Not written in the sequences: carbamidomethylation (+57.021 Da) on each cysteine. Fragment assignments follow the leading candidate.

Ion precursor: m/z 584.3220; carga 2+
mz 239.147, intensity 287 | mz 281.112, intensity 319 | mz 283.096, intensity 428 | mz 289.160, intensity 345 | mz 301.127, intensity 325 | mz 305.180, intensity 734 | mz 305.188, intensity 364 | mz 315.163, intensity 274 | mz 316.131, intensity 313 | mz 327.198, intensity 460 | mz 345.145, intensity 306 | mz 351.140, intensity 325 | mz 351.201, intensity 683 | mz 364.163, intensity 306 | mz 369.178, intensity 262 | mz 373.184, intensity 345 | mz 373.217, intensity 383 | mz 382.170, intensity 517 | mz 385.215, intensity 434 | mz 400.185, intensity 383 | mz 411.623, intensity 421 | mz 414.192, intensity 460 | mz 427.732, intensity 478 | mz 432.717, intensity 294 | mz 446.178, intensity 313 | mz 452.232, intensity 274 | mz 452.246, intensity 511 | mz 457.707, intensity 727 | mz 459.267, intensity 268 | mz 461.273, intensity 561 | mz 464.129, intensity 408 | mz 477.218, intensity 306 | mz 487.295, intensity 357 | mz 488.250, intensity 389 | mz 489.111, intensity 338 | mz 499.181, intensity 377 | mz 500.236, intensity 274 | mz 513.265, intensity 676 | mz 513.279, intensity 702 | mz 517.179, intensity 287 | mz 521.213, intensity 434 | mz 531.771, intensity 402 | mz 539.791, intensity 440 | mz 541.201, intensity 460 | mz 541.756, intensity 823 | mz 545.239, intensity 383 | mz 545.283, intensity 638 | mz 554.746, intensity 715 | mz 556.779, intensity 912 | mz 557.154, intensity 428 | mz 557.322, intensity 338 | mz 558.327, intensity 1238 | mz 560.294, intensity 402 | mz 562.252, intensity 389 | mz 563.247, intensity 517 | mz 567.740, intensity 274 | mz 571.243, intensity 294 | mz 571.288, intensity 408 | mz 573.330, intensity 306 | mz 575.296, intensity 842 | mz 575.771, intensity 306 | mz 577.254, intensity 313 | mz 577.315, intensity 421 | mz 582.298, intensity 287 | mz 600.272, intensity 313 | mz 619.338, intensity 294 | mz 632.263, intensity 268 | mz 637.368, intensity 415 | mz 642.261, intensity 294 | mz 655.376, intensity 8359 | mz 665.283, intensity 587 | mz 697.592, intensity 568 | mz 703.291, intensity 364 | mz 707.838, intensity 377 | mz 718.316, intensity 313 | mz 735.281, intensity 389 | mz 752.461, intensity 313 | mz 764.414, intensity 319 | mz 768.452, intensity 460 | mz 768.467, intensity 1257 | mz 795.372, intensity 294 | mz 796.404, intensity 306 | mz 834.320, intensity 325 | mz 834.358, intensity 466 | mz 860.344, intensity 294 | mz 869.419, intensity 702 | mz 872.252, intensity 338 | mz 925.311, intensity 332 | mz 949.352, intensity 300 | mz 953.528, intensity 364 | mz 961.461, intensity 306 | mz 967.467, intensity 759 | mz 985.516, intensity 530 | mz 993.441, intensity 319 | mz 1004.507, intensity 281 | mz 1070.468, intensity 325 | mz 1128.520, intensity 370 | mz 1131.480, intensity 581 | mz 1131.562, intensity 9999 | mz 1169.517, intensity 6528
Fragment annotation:
m/z 305.180: y3
m/z 351.201: PPGV internal
m/z 382.170: b4-H2O
m/z 400.185: b4
m/z 461.273: y5
m/z 513.265: b5
m/z 558.327: y6
m/z 637.368: y7-H2O
m/z 655.376: y7
m/z 768.467: y8
m/z 953.528: y10
m/z 1004.507: b11-NH3
Peptide candidates:
- VDGQLPPGVTGK (0.99)
Monoisotopic mass: 1166.6295 Da
Precursor error: -0.1 ppm
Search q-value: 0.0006
Species: Caulobacter vibrioides
Measured neutral mass: 1166.629 Da

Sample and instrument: organism=Caulobacter vibrioides NA1000. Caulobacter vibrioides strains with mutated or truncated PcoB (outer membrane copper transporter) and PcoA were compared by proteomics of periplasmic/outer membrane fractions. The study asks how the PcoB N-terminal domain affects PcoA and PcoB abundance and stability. Experimental condition: strain: NA1000; medium: PYE. Protein digestion was performed with trypsin. Acquisition was done on timsTOF Pro.